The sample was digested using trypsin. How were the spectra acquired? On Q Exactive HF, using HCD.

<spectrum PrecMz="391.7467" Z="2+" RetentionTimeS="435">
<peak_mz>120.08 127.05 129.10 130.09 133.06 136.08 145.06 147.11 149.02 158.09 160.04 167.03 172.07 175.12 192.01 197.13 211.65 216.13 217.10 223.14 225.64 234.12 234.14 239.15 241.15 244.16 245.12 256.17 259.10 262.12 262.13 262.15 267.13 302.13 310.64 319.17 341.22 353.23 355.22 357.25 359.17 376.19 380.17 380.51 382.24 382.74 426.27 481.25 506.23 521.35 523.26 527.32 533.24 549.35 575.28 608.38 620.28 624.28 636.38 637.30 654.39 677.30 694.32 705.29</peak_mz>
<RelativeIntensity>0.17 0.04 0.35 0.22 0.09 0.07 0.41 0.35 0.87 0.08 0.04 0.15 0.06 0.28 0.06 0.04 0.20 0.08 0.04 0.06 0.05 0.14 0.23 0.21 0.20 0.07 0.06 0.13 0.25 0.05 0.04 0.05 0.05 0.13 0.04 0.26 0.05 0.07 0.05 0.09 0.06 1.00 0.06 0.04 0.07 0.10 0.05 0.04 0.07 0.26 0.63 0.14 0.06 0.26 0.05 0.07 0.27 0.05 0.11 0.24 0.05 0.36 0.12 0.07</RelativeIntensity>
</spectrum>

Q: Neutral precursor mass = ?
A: The neutral mass is 781.479 Da, from (m/z − 1.00728) × 2.

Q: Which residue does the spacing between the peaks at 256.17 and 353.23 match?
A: The residue matching the gap of 97.06 is proline (P), residue mass 97.05.

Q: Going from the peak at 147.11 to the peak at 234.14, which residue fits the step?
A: The residue matching the gap of 87.03 is serine (S), residue mass 87.03.

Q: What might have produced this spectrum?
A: VRPPVSK [95%]

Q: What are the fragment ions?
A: 129.10: y1-H2O, 130.09: y1-NH3, 147.11: y1, 216.13: y2-H2O, 225.64: b4^2+, 234.14: y2, 239.15: b2-NH3, 256.17: b2, 353.23: b3, 382.74: parent-H2O^2+, 521.35: a5, 527.32: y5, 549.35: b5, 608.38: a6, 636.38: b6

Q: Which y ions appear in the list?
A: y1, y2 and y5.

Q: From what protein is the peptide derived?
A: ATP-dependent 6-phosphofructokinase, muscle type (Pfkm, P47857), residues 391 to 397.